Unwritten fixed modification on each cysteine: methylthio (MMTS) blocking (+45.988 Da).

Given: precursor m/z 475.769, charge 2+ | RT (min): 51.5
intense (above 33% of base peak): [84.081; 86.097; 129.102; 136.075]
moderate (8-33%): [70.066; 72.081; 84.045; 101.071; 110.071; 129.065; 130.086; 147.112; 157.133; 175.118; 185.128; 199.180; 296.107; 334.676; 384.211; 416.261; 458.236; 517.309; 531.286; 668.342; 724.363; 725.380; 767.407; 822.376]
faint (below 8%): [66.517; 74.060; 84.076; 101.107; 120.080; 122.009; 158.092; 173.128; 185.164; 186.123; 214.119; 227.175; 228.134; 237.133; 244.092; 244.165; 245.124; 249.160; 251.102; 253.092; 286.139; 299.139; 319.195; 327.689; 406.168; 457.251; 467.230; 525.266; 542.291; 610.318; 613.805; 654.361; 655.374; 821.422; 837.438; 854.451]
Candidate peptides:
1) ILNYQATK (very strong, 98%)
Calculated mass: 949.5233 Da; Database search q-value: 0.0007; Precursor neutral mass: 949.523 Da
Peak labels:
imm(L/I): 86.097
imm(K-NH3): 84.081
imm(Y): 136.075
y1-H2O: 129.102
a2: 199.180
y6: 724.363
y1: 147.112
imm(Q): 101.071
y1-NH3: 130.086
imm(Q-NH3): 84.045
y7: 837.438
b2: 227.175
y5: 610.318
imm(K): 101.107
imm(T): 74.060
y3: 319.195
int NYQ: 406.168

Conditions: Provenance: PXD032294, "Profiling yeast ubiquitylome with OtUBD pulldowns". Sampled organism(s): Saccharomyces cerevisiae. Recorded for this sample: material: whole cell lysate, affinity pulldown eluate; medium: YPD; time: mid-exponential phase. Protease for the digest: trypsin. These spectra were measured on Q Exactive.